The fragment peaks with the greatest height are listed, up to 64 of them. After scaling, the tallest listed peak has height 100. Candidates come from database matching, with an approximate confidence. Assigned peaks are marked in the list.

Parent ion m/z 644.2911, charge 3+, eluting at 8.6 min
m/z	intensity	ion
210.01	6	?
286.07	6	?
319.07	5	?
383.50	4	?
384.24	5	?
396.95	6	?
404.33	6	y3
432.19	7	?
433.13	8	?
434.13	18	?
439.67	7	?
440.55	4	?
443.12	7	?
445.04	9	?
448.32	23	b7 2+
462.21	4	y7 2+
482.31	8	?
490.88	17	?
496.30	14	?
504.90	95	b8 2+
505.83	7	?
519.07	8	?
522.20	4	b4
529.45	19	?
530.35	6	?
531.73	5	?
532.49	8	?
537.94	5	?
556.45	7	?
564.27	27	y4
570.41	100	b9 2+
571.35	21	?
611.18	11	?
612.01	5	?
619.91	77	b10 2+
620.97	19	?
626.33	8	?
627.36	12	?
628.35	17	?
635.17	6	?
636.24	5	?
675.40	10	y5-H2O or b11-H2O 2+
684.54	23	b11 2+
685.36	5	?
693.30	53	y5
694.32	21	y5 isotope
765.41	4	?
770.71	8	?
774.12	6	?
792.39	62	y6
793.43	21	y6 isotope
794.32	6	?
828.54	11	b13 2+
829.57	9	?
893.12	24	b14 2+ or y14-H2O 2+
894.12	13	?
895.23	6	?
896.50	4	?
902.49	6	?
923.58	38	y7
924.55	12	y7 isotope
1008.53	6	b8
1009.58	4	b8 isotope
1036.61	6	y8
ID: KQQHDEELMVEC(cam)QEK [99%]
Theoretical neutral mass: 1929.8561 Da; Matched intensity: 63%; Bonds covered: 8 of 14; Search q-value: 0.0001; Taxon: Trypanosoma brucei; Order not shown by the fragments: K1-H4, D5-E7, E14-K15

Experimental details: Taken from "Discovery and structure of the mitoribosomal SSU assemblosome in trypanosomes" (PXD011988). The sample material stems from Trypanosoma brucei brucei TREU927. Sample conditions: strain: TREU927; material: affinity-purified mitoribosomal small subunit assembly intermediate. Peptides were produced with trypsin as the protease. For these measurements the instrument was LTQ Orbitrap Elite. Fragment tolerance: 0.5 m/z.